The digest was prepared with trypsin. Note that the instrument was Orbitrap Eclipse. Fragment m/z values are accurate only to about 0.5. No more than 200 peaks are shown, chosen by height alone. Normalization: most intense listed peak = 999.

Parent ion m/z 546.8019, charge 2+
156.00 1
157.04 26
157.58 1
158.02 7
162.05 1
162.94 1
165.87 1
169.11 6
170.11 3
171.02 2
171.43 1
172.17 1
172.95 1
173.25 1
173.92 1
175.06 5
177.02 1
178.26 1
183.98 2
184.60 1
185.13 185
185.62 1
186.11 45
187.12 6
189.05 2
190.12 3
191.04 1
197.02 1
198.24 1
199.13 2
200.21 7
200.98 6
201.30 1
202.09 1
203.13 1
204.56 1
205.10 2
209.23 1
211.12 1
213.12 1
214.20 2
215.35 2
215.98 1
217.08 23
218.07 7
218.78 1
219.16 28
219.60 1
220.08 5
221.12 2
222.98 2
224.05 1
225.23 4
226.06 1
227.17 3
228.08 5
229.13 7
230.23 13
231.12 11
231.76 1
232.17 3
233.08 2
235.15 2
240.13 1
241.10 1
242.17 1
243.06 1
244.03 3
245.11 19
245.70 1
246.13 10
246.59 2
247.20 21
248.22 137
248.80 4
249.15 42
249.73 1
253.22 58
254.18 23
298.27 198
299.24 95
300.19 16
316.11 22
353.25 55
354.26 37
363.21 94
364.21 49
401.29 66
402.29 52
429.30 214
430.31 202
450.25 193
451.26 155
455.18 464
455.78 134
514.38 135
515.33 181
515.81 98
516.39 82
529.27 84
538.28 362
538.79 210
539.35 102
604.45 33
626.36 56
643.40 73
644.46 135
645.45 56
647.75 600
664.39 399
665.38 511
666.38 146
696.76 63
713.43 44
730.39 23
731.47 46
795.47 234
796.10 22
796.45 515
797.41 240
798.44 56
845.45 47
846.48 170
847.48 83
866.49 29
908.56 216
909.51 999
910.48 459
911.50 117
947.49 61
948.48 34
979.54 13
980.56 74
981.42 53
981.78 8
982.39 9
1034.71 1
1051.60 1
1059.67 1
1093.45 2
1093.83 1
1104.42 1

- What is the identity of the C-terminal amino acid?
  Lysine, K.

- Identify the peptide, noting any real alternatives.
  LALMLTSDTK
Posterior probability: 0.99

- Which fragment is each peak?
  [(185.13, "b2"), (248.22, "y2"), (298.27, "b3"), (363.21, "y3"), (401.29, "a4"), (429.30, "b4"), (450.25, "y4"), (455.18, "y8++"), (514.38, "a5"), (538.28, "parent-H2O++"), (626.36, "b6-NH3"), (643.40, "b6"), (664.39, "y6"), (713.43, "b7-NH3"), (730.39, "b7"), (795.47, "y7"), (845.45, "b8"), (908.56, "y8")]

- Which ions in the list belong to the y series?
  y2, y3, y4, y6, y7 and y8.

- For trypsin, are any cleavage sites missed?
  Zero.

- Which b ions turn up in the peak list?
  b2, b3, b4, b6, b7 and b8.

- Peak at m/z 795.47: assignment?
  You are looking at y7 at m/z 795.47, which corresponds to the last 7 residues (MLTSDTK), charge 1+.